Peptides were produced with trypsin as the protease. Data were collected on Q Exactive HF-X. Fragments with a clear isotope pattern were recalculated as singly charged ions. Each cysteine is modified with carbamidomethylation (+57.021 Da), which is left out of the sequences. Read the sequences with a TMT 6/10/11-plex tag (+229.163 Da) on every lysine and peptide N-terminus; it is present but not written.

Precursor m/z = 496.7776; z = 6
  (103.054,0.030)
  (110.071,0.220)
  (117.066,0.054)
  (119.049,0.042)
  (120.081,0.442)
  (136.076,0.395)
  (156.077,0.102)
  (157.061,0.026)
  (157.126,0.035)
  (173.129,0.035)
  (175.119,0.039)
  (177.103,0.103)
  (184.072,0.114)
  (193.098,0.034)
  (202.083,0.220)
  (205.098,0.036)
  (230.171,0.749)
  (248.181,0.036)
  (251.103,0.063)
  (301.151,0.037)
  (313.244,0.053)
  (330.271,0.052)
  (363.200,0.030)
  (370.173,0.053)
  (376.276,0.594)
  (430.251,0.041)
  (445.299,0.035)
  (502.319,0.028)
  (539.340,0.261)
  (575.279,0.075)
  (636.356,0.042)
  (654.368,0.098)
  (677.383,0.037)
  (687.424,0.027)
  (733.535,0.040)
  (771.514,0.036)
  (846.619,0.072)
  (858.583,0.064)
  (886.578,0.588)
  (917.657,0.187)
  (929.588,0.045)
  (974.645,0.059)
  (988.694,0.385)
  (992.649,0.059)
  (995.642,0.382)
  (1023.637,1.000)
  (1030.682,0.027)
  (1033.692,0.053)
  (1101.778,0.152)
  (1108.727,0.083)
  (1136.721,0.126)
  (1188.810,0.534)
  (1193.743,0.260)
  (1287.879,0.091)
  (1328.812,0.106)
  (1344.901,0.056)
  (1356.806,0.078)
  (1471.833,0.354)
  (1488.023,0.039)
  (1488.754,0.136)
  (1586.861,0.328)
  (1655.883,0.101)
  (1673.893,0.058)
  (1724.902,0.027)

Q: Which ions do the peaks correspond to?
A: 376.276 y1+, 539.340 y2+, 654.368 y3+, 430.251 b2+, 886.578 b4+, 1023.637 b5+, 1136.721 b6+, 1193.743 b7+, 1356.806 b8+, 1471.833 b9+, 1586.861 b10+, 1673.893 b11+, 636.356 y3-H2O+, 1655.883 b11-H2O+, 858.583 a4+, 995.642 a5+, 1108.727 a6+, 1328.812 a8+, 177.103 int GF-CO, 205.098 int GF, 445.299 int SK, 502.319 int SKG, 677.383 int KGFD, 110.071 imm H, 120.081 imm F, 136.076 imm Y, 230.171 tag ion

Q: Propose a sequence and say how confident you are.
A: EAVKHIGYDDSSKGFDYK - very strong, 99%

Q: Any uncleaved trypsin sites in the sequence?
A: Missed cleavages: 2; C-terminal to K4 and K13.

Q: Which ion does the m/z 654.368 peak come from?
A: The peak at m/z 654.368 belongs to y3+, i.e. the last 3 residues (DYK), charge 1+.